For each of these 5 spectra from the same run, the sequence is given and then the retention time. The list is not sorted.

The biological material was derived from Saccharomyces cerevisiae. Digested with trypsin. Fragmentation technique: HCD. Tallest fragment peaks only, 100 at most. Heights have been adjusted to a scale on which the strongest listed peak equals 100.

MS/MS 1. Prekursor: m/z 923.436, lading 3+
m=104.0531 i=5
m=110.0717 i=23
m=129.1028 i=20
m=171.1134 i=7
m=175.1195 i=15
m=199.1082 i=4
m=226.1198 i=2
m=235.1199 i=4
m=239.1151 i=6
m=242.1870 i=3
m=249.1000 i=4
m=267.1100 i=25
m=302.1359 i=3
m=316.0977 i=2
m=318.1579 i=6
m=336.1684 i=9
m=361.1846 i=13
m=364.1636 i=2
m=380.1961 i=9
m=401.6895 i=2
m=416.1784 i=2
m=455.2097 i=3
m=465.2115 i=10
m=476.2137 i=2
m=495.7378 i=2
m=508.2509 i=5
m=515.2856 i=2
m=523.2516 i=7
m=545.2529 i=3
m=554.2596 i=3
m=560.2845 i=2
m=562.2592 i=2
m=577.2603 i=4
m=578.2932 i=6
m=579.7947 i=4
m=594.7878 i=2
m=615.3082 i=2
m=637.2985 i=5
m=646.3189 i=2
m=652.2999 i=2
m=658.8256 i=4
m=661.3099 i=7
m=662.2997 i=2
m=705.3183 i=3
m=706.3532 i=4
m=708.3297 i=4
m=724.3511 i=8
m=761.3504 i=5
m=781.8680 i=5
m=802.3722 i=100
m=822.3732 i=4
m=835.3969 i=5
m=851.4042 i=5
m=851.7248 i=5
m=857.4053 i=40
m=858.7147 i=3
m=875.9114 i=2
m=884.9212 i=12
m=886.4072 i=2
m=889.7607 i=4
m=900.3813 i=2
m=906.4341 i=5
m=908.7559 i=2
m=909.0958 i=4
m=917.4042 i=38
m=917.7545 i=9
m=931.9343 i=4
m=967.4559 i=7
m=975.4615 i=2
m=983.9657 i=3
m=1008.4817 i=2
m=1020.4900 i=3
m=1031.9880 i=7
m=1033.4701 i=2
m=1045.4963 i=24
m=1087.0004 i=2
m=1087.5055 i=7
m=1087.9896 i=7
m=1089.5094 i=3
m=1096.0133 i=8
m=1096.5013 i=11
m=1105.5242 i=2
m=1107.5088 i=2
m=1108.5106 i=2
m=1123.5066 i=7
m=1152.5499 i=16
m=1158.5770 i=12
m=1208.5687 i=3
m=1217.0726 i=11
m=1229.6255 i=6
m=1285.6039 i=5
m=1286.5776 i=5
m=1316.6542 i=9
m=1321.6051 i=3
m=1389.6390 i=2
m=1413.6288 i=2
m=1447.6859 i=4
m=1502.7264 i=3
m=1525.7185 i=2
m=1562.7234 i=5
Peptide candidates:
- TPHEIQEANSVDMSALKDPQTDADR (prob. 0.99)
What each peak is:
* 175.1195 = y1
* 361.1846 = y3
* 476.2137 = y4
* 577.2603 = y5
* 705.3183 = y6
* 802.3722 = y7
* 401.6895 = y7++
* 917.4042 = y8
* 1045.4963 = y9
* 523.2516 = y9++
* 1158.5770 = y10
* 579.7947 = y10++
* 1229.6255 = y11
* 615.3082 = y11++
* 1316.6542 = y12
* 658.8256 = y12++
* 1447.6859 = y13
* 724.3511 = y13++
* 1562.7234 = y14
* 781.8680 = y14++
* 931.9343 = y17++
* 967.4559 = y18++
* 1031.9880 = y19++
* 1096.0133 = y20++
* 1152.5499 = y21++
* 1217.0726 = y22++
* 1285.6039 = y23++
* 857.4053 = y23+++
* 199.1082 = b2
* 336.1684 = b3
* 465.2115 = b4
* 578.2932 = b5
* 706.3532 = b6
* 835.3969 = b7
* 906.4341 = b8
* 1020.4900 = b9
* 1107.5088 = b10
* 554.2596 = b10++
* 1321.6051 = b12
* 661.3099 = b12++
* 983.9657 = b18++
* 900.3813 = y8-NH3
* 1087.0004 = y20-H2O++
* 1208.5687 = y22-NH3++
* 318.1579 = b3-H2O
* 560.2845 = b5-H2O
* 1089.5094 = b10-H2O
* 545.2529 = b10-H2O++
* 594.7878 = b11-H2O++
* 652.2999 = b12-H2O++
* 761.3504 = b14-H2O++
* 975.4615 = b18-NH3++
* 1087.5055 = b20-H2O++
* 171.1134 = a2
* 917.7545 = prec-NH3+++
* 226.1198 = internal PQ
* 235.1199 = internal PH
* 239.1151 = internal HE-CO
* 242.1870 = internal LK
* 249.1000 = internal HE-H2O
* 267.1100 = internal HE
* 302.1359 = internal SVD
* 364.1636 = internal PHE
* 380.1961 = internal HEI
* 416.1784 = internal NSVD
* 508.2509 = internal HEIQ
* 104.0531 = immonium M
* 110.0717 = immonium H
* 1108.5106 = b10 iso1
tR = 32.5 min

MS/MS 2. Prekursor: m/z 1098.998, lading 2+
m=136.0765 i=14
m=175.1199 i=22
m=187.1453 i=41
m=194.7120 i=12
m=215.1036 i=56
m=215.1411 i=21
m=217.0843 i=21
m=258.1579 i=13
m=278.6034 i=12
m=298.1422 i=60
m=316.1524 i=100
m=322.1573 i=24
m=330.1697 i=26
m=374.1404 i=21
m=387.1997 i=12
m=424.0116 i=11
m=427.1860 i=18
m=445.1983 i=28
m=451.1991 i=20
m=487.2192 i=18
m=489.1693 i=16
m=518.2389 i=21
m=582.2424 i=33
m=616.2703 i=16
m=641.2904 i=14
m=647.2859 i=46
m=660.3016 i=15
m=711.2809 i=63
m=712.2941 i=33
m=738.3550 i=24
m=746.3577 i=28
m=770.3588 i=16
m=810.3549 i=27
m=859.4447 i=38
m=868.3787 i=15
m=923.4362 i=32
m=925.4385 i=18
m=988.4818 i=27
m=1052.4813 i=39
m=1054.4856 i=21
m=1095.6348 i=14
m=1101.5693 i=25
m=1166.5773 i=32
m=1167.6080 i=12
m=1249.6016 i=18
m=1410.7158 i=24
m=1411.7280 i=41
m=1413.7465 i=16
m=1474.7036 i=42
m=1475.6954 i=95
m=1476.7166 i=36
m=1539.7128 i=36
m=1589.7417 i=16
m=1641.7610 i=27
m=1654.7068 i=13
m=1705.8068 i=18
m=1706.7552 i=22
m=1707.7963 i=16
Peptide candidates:
- VDTIDDPEM[+15.9949]LELVEMEM[+15.9949]R (prob. 0.98)
What each peak is:
* 175.1199 = y1
* 322.1573 = y2
* 451.1991 = y3
* 582.2424 = y4
* 711.2809 = y5
* 810.3549 = y6
* 923.4362 = y7
* 1052.4813 = y8
* 215.1036 = b2
* 316.1524 = b3
* 258.1579 = y2-CH4SO
* 387.1997 = y3-CH4SO
* 518.2389 = y4-CH4SO
* 647.2859 = y5-CH4SO
* 746.3577 = y6-CH4SO
* 859.4447 = y7-CH4SO
* 988.4818 = y8-CH4SO
* 1101.5693 = y9-CH4SO
* 1474.7036 = y12-CH4SO
* 298.1422 = b3-H2O
* 330.1697 = internal DTI
* 374.1404 = internal PEM[+15.9949]
* 445.1983 = internal DTID
* 489.1693 = internal DPEM[+15.9949]
* 616.2703 = internal PEM[+15.9949]LE
tR = 62.7 min

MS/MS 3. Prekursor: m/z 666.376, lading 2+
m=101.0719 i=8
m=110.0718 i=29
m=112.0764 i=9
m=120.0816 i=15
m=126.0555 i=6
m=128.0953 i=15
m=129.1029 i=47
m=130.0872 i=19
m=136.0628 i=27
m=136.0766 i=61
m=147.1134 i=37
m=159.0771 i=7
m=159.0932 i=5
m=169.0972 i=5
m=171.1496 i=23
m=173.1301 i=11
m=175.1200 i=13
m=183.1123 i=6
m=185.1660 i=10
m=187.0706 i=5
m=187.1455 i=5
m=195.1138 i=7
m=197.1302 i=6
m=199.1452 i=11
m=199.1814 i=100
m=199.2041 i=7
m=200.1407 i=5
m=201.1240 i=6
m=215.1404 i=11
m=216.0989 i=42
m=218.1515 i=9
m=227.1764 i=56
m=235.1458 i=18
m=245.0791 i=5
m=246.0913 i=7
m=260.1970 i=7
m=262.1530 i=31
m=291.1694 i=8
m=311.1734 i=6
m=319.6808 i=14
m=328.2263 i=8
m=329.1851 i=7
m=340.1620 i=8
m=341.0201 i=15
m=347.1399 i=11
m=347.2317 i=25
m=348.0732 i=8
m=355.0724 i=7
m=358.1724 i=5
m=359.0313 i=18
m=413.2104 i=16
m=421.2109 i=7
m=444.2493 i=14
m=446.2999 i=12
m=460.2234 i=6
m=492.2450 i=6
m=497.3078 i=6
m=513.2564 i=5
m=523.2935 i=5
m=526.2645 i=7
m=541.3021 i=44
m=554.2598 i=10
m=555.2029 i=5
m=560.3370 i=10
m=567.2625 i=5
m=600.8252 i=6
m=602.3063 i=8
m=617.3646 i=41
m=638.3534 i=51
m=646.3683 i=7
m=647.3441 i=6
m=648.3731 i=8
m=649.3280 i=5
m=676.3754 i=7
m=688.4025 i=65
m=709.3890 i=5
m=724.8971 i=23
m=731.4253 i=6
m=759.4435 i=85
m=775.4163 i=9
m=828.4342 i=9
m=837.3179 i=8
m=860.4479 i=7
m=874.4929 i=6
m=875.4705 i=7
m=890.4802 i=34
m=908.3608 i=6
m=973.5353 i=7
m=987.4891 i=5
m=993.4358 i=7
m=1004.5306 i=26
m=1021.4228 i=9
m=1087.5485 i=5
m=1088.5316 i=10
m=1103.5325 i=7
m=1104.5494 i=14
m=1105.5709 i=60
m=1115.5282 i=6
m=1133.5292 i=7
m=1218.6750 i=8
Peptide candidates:
- ILTNMAAGNVSIK (prob. 0.99)
What each peak is:
* 147.1134 = y1
* 260.1970 = y2
* 347.2317 = y3
* 446.2999 = y4
* 560.3370 = y5
* 617.3646 = y6
* 688.4025 = y7
* 759.4435 = y8
* 890.4802 = y9
* 1004.5306 = y10
* 1105.5709 = y11
* 227.1764 = b2
* 328.2263 = b3
* 129.1029 = y1-H2O
* 130.0872 = y1-NH3
* 987.4891 = y10-NH3
* 1087.5485 = y11-H2O
* 1088.5316 = y11-NH3
* 600.8252 = y12-H2O++
* 199.1814 = a2
* 311.1734 = internal LTN-H2O
* 329.1851 = internal LTN
* 347.1399 = internal TNM
* 358.1724 = internal GNVS
* 460.2234 = internal LTNM
tR = 38.4 min

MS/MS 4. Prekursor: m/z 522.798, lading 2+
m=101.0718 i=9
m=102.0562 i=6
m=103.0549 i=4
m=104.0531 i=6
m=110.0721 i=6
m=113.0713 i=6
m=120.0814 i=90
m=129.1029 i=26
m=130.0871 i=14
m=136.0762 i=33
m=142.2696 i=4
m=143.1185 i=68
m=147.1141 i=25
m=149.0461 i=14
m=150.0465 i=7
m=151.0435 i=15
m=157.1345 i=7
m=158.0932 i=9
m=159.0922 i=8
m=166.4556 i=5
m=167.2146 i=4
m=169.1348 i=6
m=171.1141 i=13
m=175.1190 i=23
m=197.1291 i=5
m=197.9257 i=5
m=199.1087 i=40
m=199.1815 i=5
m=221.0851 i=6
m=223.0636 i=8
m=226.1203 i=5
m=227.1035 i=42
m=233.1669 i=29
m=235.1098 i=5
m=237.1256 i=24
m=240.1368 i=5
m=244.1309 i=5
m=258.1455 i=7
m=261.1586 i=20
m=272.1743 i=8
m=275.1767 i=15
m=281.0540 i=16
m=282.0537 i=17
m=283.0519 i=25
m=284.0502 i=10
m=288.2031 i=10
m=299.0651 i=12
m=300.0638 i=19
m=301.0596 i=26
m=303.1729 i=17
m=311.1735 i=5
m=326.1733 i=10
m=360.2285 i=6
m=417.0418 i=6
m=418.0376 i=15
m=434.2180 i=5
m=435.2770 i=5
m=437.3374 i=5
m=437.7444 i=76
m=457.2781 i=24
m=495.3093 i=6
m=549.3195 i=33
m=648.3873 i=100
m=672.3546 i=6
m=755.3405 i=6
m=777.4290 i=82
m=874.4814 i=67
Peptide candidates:
- GLPEVNFLR (prob. 0.99)
What each peak is:
* 175.1190 = y1
* 288.2031 = y2
* 435.2770 = y3
* 549.3195 = y4
* 648.3873 = y5
* 777.4290 = y6
* 874.4814 = y7
* 437.7444 = y7++
* 171.1141 = b2
* 158.0932 = y1-NH3
* 143.1185 = a2
* 199.1087 = internal PE-CO
* 227.1035 = internal PE
* 233.1669 = internal FL-CO
* 261.1586 = internal FL
* 326.1733 = internal PEV
* 102.0562 = immonium E
* 120.0814 = immonium F
tR = 58.6 min

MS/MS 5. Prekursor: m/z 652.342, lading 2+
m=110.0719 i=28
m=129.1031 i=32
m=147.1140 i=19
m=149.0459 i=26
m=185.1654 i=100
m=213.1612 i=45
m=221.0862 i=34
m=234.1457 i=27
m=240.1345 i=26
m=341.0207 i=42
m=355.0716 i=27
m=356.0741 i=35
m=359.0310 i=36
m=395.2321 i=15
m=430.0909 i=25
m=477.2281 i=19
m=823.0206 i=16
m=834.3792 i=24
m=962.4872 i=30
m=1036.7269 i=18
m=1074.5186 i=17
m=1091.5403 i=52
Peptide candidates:
- VIEKEDLNESK (prob. 0.99)
What each peak is:
* 147.1140 = y1
* 234.1457 = y2
* 477.2281 = y4
* 834.3792 = y7
* 962.4872 = y8
* 1091.5403 = y9
* 213.1612 = b2
* 129.1031 = y1-H2O
* 1074.5186 = y9-NH3
* 185.1654 = a2
tR = 7.4 min